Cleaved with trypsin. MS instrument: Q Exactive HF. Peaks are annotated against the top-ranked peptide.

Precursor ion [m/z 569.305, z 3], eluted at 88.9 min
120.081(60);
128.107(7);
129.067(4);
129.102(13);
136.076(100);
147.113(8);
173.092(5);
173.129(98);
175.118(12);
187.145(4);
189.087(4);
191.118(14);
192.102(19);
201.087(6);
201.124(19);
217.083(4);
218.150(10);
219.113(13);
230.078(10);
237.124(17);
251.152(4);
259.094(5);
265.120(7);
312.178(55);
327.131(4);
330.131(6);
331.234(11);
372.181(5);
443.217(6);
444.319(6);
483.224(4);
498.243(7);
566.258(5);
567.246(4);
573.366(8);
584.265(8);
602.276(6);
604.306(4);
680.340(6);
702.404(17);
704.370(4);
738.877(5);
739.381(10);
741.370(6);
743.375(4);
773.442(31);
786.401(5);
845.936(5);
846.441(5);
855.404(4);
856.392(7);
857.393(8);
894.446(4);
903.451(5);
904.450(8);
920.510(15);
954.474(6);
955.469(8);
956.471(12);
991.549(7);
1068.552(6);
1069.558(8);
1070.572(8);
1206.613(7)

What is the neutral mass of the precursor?
1704.893 Da, found by subtracting 1.00728 from the m/z and multiplying the difference by 3.

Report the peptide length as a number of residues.
15 residues.

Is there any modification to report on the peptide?
No, there is none to report.

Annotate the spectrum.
{"120.081": "immonium F", "129.102": "y1-H2O", "147.113": "y1", "201.124": "y2-NH3", "218.150": "y2", "330.131": "internal AEE", "331.234": "y3", "443.217": "internal AEEI", "444.319": "y4", "483.224": "b4-H2O", "573.366": "y5", "584.265": "b5-H2O", "602.276": "b5", "702.404": "y6", "773.442": "y7", "786.401": "b7", "920.510": "y8", "991.549": "y9"}

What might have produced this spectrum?
EKNETIAFAEEILAK (very strong, 99%)

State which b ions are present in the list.
b5 and b7.

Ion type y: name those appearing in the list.
y1, y2, y3, y4, y5, y6, y7, y8 and y9.

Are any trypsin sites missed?
1, on the C-terminal side of K2.

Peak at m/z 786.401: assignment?
m/z 786.401 corresponds to b7, i.e. the first 7 residues (EKNETIA), charge 1+.